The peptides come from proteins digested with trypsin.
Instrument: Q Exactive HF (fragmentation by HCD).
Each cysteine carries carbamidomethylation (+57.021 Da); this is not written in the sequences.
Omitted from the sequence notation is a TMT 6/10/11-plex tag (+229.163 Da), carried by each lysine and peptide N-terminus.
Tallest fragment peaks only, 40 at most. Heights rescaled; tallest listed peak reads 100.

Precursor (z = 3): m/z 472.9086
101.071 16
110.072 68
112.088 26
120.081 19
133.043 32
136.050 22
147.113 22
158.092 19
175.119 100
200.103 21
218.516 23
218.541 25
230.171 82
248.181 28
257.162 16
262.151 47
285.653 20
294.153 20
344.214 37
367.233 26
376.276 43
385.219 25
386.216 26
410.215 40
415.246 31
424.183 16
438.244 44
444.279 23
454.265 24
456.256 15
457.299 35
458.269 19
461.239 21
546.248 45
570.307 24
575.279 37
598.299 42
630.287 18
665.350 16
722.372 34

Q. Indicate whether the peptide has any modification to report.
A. No modifications to list.

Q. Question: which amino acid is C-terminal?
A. Lysine, symbol K.

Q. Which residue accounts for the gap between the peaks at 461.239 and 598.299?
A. The gap amounts to 137.060; the matching residue is histidine (H) at residue mass 137.059.

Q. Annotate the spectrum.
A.
110.072 immonium H
133.043 immonium C(cam)
230.171 cleaved tag
376.276 y1
410.215 y5++
461.239 b2
570.307 a3
598.299 b3
665.350 y3
722.372 y4

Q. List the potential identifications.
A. CAHPGCEK
How sure: 0.99